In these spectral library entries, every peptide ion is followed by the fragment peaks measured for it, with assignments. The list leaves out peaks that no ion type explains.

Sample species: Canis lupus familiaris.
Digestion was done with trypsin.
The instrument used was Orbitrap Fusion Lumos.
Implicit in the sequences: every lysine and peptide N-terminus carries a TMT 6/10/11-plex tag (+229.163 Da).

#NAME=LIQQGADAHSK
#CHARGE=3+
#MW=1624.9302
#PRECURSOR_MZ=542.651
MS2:
101.071 : 4 imm(Q); 110.071 : 34 imm(H); 209.103 : 12 int. AH; 225.098 : 4 int. HS; 230.170 : 52 whole tag;
315.260 : 7 a1; 327.201 : 5 y4-18^2+; 343.255 : 27 b1; 372.153 : 4 int. QGAD; 376.276 : 37 y1;
456.338 : 38 b2; 463.308 : 100 y2; 582.355 : 20 y3-18; 584.398 : 34 b3; 600.366 : 45 y3;
671.407 : 8 y4; 712.456 : 9 b4; 769.477 : 10 b5; 786.435 : 8 y5; 955.544 : 35 b7;
1026.580 : 13 b8
Confidence in the match: firm, 99%

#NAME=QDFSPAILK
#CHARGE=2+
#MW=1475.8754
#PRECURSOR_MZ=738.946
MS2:
230.170 : 100 whole tag; 282.181 : 5 int. PAI; 330.234 : 15 a1; 358.229 : 23 b1; 376.276 : 56 y1;
473.256 : 83 b2; 489.360 : 46 y2; 592.330 : 8 a3; 602.444 : 16 y3; 620.326 : 31 b3;
673.482 : 6 y4; 679.363 : 15 a4; 707.358 : 35 b4; 730.428 : 7 prec-17^2+; 770.536 : 50 y5;
847.452 : 10 a6; 857.568 : 24 y6; 875.448 : 30 b6; 960.535 : 10 a7; 988.529 : 29 b7;
1004.636 : 30 y7; 1101.621 : 18 b8; 1119.655 : 12 y8
Confidence in the match: firm, 99%